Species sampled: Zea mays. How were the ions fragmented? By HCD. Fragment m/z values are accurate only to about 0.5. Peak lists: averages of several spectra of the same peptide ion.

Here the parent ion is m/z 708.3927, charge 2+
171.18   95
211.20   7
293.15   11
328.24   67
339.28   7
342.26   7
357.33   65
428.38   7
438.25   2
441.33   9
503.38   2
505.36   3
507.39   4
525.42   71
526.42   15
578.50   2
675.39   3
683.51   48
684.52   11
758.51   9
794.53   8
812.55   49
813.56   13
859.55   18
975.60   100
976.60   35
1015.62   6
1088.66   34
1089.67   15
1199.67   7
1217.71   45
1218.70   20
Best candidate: VVEIYESAPAPLK 99%
Mods: none
Calculated mass: 1414.7708 Da
Intensity explained: 92%
Cleavages seen: 8 of 12
Fragment assignments:
a2+: 171.18
b3+: 328.24
y3-H2O+: 339.28
y7++: 342.26
y3+: 357.33
y4+: 428.38
b4+: 441.33
y5-H2O+: 507.39
y5+: 525.42
y5+ isotope: 526.42
y6-H2O+: 578.50
y7+: 683.51
y7+ isotope: 684.52
y8-H2O+: 794.53
y8+: 812.55
y8+ isotope: 813.56
y9+: 975.60
y9+ isotope: 976.60
y10+: 1088.66
y10+ isotope: 1089.67
y11-H2O+: 1199.67
y11+: 1217.71
y11+ isotope: 1218.70